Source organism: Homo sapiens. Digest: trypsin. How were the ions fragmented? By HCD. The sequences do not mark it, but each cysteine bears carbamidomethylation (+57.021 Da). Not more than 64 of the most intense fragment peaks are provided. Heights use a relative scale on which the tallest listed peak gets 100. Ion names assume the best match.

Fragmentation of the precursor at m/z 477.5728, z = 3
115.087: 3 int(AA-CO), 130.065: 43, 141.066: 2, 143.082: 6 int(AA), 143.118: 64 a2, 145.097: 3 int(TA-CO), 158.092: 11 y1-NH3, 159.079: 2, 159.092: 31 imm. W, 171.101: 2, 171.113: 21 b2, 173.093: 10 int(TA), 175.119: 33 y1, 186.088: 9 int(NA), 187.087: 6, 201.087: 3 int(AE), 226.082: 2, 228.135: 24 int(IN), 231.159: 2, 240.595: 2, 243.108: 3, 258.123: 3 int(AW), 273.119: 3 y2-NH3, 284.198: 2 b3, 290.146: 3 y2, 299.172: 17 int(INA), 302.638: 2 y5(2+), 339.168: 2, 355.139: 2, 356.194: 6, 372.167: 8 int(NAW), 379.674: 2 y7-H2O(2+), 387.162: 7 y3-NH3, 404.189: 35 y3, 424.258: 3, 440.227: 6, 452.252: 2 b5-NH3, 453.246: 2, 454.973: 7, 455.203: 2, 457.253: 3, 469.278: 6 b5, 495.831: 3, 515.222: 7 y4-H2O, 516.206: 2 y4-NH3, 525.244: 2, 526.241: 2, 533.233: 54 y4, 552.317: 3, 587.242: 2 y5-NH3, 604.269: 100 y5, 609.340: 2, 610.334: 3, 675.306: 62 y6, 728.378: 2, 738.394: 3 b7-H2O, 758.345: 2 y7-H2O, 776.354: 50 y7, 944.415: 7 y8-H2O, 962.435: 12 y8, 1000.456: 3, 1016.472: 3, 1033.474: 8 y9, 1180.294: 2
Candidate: GLINAWTAAENDR, 99%
Modified residues: none; Chemical formula: C61H95N19O21; Monoisotopic mass: 1429.6950 Da; Precursor error: +1.1 ppm; Bonds covered: 11 of 12; Organism: Homo sapiens; Order not fixed by the main ion series: G1-L2